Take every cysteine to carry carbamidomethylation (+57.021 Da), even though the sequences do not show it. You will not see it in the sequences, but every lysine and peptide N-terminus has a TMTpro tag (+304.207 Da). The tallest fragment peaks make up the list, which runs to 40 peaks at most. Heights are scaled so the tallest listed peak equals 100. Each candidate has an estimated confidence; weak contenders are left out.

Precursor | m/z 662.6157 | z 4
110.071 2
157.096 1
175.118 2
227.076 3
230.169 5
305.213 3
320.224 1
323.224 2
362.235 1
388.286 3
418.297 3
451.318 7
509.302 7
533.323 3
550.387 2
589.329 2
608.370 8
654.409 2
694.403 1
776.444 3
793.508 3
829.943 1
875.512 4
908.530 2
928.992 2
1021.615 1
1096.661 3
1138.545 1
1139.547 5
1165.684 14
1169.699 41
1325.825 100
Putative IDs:
1) GFVPSPTSKPEGHESLVDR, 90%
Modified residues: only the fixed ones | Calculated mass: 2646.4263 Da | Precursor mass error: +2.8 ppm | Backbone bonds with an ion: 6 of 18 | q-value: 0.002 | Observed mass: 2646.434 Da
Annotation:
175.118 → y1
589.329 → y5
1138.545 → y10
362.235 → b1
509.302 → b2
608.370 → b3
110.071 → Imm-H
305.213 → cleaved tag

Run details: Organism: Rattus norvegicus. The proteins had been digested by trypsin. Mass spectrometer: Orbitrap Exploris 480. Multiply charged fragments may be listed at their singly charged m/z, since the data were charge-deconvoluted.